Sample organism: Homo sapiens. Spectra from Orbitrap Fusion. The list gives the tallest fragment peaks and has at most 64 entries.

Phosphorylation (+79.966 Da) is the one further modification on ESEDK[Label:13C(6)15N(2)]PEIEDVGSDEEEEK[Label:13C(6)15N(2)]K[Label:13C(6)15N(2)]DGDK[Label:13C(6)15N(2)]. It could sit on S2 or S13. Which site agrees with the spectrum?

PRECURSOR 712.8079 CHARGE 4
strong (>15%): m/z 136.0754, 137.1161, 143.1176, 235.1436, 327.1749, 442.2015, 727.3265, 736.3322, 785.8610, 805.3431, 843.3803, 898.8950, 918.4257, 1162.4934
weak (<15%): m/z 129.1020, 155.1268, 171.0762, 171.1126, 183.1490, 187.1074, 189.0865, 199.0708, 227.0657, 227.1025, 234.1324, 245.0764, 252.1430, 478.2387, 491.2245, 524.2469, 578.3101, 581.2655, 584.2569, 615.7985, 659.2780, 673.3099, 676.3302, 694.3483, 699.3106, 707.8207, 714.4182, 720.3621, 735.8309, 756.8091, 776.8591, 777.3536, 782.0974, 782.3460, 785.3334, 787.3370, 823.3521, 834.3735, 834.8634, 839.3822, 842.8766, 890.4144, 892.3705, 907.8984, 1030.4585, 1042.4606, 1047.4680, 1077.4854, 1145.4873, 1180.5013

The site that agrees with b7 at 823.3521, y14++ at 834.8634 and y15++ at 892.3705 is S13 and not S2. Answer: S13 (ESEDK[Label:13C(6)15N(2)]PEIEDVGS[Phospho]DEEEEK[Label:13C(6)15N(2)]K[Label:13C(6)15N(2)]DGDK[Label:13C(6)15N(2)]).

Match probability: 99%
Ions assigned:
y1-H2O: 137.1161
y1: 155.1268
a2: 189.0865
b2-H2O: 199.0708
internal ED-H2O: 227.0657
internal PE: 227.1025
internal ED: 245.0764
y2-H2O: 252.1430
y3: 327.1749
y4: 442.2015
y8-NH3++: 478.2387
internal EEEK[Label:13C(6)15N(2)]: 524.2469
y5: 578.3101
internal PEIED: 584.2569
y10++: 615.7985
y11++: 673.3099
y12-H3PO4++: 707.8207
y6: 714.4182
y13-H3PO4++: 736.3322
y12++: 756.8091
y14-H3PO4++: 785.8610
b7-H2O: 805.3431
b7: 823.3521
y14++: 834.8634
y15-H3PO4++: 843.3803
y15++: 892.3705
y16-H3PO4++: 907.8984
b8-H2O: 918.4257
b9-H2O: 1047.4680
y19-H3PO4++: 1077.4854
b10-H2O: 1162.4934
b10: 1180.5013